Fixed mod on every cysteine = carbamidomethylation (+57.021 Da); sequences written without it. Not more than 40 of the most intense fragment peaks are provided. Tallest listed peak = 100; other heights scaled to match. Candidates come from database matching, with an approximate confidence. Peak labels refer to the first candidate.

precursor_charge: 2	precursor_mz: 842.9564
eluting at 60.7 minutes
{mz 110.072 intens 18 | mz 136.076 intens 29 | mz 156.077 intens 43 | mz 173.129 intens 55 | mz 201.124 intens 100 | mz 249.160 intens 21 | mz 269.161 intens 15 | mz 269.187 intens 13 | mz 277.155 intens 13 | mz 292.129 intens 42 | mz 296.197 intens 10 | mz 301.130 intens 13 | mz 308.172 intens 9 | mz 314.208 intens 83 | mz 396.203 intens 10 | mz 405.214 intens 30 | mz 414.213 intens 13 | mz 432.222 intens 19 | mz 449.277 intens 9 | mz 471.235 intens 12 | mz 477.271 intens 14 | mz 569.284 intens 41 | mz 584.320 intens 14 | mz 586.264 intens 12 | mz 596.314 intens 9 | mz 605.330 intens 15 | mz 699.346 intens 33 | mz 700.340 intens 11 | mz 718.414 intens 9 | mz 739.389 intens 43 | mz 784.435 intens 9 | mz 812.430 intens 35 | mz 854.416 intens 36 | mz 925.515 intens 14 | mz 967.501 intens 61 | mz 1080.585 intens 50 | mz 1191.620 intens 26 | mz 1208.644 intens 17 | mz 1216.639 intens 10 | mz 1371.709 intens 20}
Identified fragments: 156.077 -> y1 | 269.161 -> y2 | 432.222 -> y3 | 569.284 -> y4 | 739.389 -> y6 | 854.416 -> y7 | 967.501 -> y8 | 1080.585 -> y9 | 1208.644 -> y10 | 1371.709 -> y11 | 201.124 -> b2 | 314.208 -> b3 | 477.271 -> b4 | 605.330 -> b5 | 718.414 -> b6 | 414.213 -> y3-H2O | 1191.620 -> y10-NH3 | 596.314 -> y10-NH3++ | 296.197 -> b3-H2O | 173.129 -> a2 | 449.277 -> a4 | 249.160 -> internal LY-CO | 277.155 -> internal LY | 292.129 -> internal YQ | 301.130 -> internal HY | 308.172 -> internal GIH | 405.214 -> internal LYQ | 471.235 -> internal GIHY | 110.072 -> imm H | 136.076 -> imm Y
Suggested sequence: SLLYQILDGIHYLH 99%
Modifications: none
Error: -0.1 ppm
Bond coverage: 11 of 13

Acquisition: The specimen is from Homo sapiens. The fragmentation method was HCD.